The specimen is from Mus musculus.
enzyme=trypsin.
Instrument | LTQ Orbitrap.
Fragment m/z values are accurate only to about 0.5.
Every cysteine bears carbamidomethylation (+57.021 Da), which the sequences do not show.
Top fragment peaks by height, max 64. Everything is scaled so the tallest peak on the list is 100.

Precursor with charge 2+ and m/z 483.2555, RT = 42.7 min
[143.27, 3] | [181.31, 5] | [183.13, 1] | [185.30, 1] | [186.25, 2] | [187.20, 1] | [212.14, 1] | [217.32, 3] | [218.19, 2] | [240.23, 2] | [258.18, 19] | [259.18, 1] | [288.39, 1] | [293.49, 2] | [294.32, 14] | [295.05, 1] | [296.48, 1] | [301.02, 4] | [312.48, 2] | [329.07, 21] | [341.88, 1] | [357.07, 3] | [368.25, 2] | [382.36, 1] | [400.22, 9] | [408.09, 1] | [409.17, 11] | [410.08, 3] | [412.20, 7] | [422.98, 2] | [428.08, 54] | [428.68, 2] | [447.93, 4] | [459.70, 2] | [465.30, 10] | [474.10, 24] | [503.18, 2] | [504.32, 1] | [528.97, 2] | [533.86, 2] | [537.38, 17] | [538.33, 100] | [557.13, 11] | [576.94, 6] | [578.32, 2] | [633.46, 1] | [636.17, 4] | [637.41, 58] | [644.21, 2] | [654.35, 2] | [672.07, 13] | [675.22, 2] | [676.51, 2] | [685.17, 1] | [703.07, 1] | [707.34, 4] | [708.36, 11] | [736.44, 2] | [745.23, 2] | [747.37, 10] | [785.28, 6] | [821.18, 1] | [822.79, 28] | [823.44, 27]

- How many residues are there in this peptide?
  The peptide has 9 residues.

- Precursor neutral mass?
  (m/z − 1.00728) × 2 = 964.496 Da.

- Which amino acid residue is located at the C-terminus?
  Arginine, written R.

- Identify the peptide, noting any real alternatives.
  AADAVEDLR(+6.02)
Chance of being right: 0.99

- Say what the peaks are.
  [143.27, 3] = b2 | [181.31, 5] = y1 | [183.13, 1] = unassigned | [185.30, 1] = unassigned | [186.25, 2] = unassigned | [187.20, 1] = unassigned | [212.14, 1] = unassigned | [217.32, 3] = unassigned | [218.19, 2] = unassigned | [240.23, 2] = unassigned | [258.18, 19] = b3 | [259.18, 1] = unassigned | [288.39, 1] = unassigned | [293.49, 2] = unassigned | [294.32, 14] = y2 | [295.05, 1] = unassigned | [296.48, 1] = unassigned | [301.02, 4] = a4 | [312.48, 2] = unassigned | [329.07, 21] = b4 | [341.88, 1] = unassigned | [357.07, 3] = unassigned | [368.25, 2] = unassigned | [382.36, 1] = unassigned | [400.22, 9] = a5 | [408.09, 1] = unassigned | [409.17, 11] = y3 | [410.08, 3] = unassigned | [412.20, 7] = y7²⁺ | [422.98, 2] = unassigned | [428.08, 54] = b5 | [428.68, 2] = unassigned | [447.93, 4] = y8²⁺ | [459.70, 2] = unassigned | [465.30, 10] = unassigned | [474.10, 24] = prec-H2O²⁺ | [503.18, 2] = unassigned | [504.32, 1] = unassigned | [528.97, 2] = unassigned | [533.86, 2] = unassigned | [537.38, 17] = unassigned | [538.33, 100] = y4 | [557.13, 11] = b6 | [576.94, 6] = unassigned | [578.32, 2] = unassigned | [633.46, 1] = unassigned | [636.17, 4] = unassigned | [637.41, 58] = y5 | [644.21, 2] = unassigned | [654.35, 2] = b7-H2O | [672.07, 13] = b7 | [675.22, 2] = unassigned | [676.51, 2] = unassigned | [685.17, 1] = unassigned | [703.07, 1] = unassigned | [707.34, 4] = unassigned | [708.36, 11] = y6 | [736.44, 2] = unassigned | [745.23, 2] = unassigned | [747.37, 10] = unassigned | [785.28, 6] = b8 | [821.18, 1] = unassigned | [822.79, 28] = unassigned | [823.44, 27] = y7

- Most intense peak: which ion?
  Assignment for m/z 538.33: y4, i.e. the last 4 residues (EDLR), charge 1+.